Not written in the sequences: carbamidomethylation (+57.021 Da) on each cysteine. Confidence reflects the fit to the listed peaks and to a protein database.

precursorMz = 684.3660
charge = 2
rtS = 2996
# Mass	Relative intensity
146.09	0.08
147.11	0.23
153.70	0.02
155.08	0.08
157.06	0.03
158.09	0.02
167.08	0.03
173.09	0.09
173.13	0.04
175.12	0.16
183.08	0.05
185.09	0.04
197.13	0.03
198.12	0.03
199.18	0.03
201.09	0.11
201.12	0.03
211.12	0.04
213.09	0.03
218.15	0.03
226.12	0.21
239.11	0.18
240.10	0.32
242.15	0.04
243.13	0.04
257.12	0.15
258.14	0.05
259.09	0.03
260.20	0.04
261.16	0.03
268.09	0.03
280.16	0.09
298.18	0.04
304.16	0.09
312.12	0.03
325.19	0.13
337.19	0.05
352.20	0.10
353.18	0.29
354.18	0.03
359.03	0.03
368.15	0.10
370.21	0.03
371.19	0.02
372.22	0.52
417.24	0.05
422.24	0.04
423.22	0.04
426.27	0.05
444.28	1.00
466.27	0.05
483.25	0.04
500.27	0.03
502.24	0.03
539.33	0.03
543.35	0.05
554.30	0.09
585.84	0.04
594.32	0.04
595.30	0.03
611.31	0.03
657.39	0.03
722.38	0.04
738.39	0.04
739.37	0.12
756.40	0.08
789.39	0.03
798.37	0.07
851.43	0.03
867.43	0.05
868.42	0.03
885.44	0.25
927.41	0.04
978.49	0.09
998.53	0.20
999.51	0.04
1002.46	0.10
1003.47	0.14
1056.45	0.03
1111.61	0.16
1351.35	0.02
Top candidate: QQLLEQQQPQK
Estimated probability: 0.99
Modifications: none; Elemental formula: C58H98N18O20; Explained intensity: 49%; Bonds covered: 7 of 10; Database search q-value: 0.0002; From protein: SR-related and CTD-associated factor 8 (SCAF8, Q9UPN6); Position in protein: 317-327; Neutral mass: 1366.717 Da
Peak identities: 147.11 y1 | 372.22 y3 | 500.27 y4 | 756.40 y6 | 885.44 y7 | 998.53 y8 | 1111.61 y9 | 257.12 b2 | 370.21 b3 | 258.14 y2-NH3 | 483.25 y4-NH3 | 611.31 y5-NH3 | 739.37 y6-NH3 | 867.43 y7-H2O | 868.42 y7-NH3 | 239.11 b2-H2O | 240.10 b2-NH3 | 352.20 b3-H2O | 353.18 b3-NH3 | 466.27 b4-NH3 | 594.32 b5-H2O | 595.30 b5-NH3 | 722.38 b6-H2O | 851.43 b7-NH3 | 978.49 b8-H2O | 198.12 internal QP-CO | 226.12 internal QP | 242.15 internal QL | 243.13 internal LE | 354.18 internal QQP

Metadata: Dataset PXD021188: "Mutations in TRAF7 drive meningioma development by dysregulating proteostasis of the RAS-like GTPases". Derived from Homo sapiens. Tryptic digests of meningeal cells; about 3 µg peptides on an Ultimate 3000 RSLCnano with in-house C18 column and 140 min gradient, coupled to a Q Exactive HF; data-dependent top-16 acquisition, positive mode, HCD. Peptides were generated by digestion with trypsin. The data come from Q Exactive HF.